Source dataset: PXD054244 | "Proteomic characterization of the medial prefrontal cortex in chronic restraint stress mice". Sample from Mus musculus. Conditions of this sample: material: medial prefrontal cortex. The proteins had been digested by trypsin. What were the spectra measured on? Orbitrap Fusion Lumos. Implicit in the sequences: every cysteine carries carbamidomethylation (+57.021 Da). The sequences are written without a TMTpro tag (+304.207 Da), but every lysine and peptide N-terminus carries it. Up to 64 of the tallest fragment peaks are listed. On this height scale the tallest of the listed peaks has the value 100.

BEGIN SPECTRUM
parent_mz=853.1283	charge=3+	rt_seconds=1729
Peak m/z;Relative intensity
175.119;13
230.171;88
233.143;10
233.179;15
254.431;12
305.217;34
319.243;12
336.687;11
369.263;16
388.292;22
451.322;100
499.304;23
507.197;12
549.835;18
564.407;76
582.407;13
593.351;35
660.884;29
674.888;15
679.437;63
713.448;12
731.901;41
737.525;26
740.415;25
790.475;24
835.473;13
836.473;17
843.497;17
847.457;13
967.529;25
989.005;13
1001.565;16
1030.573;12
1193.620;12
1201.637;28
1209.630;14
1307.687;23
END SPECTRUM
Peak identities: 451.32 [y1 +K] | 564.41 [y2 +L] | 679.44 [y3 +D] | 967.53 [y5 +CQ] | 1209.63 [y7 +NQ] | 737.53 [b1 +K] | 369.26 [b1++] | 499.30 [b3++ +ME] | 549.84 [b4++ +T] | 593.35 [b5++ +S] | 674.89 [b6++ +Y] | 731.90 [b7++ +N] | 790.48 [y4-NH3] | 847.46 [precursor-NH3+++] | 305.22 [intact tag]
Peptide: KMETSYNQCQDLK
Match probability: 0.99
Modified residues: only the fixed ones; Elemental formula: C91[13C]21H184N22[15N]6O34S2; Monoisotopic mass: 2556.3498 Da; Error: +5.2 ppm; Backbone bonds with an ion: 10 of 12; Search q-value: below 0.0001; Observed mass: 2556.363 Da; Order not fixed by the main ion series: M2-E3, C9-Q10